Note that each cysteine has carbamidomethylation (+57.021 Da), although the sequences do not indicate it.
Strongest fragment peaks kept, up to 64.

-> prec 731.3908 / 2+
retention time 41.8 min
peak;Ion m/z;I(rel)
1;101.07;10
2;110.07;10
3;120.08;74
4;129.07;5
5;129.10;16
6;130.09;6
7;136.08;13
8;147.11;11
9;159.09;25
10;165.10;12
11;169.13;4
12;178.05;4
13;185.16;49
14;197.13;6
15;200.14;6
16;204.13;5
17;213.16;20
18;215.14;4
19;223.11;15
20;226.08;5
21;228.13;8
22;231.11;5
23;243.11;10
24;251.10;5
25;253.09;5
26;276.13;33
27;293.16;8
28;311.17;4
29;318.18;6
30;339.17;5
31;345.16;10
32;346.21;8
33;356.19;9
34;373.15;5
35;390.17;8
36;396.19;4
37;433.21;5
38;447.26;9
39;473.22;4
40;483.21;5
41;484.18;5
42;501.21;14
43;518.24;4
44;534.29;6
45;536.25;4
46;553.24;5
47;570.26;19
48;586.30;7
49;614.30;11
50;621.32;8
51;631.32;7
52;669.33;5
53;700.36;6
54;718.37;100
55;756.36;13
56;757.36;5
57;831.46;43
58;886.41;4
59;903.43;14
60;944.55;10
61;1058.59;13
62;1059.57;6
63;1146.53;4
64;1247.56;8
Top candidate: GAFQNIIPSSTGAAK
Conf.: 0.99
Calculated mass: 1460.7623 Da
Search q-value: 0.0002
Protein match: Glyceraldehyde 3-phosphate dehydrogenase NAD(P) binding domain-containing protein (RRG08_049683, A0AAE0ZWA3)
Protein positions: 135-149
Annotated peaks: 718.37 -> y8 | 120.08 -> imm(F) | 831.46 -> y9 | 276.13 -> b3 | 129.10 -> y1-H2O | 501.21 -> b5-NH3 | 1058.59 -> y11 | 147.11 -> y1 | 614.30 -> b6-NH3 | 101.07 -> a2 | 243.11 -> QN internal | 944.55 -> y10 | 356.19 -> QNI internal | 447.26 -> y5 | 346.21 -> y4 | 228.13 -> NI internal | 390.17 -> FQN internal | 621.32 -> y7 | 631.32 -> b6 | 534.29 -> y6 | 700.36 -> y8-H2O | 130.09 -> y1-NH3 | 200.14 -> y2-H2O | 129.07 -> b2 | 518.24 -> b5

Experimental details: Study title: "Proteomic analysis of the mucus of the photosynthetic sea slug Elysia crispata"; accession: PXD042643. Sample organism: Elysia crispata. The sample: material: mucus; time: adult. Digested with trypsin. Data were collected with HCD fragmentation on Q Exactive.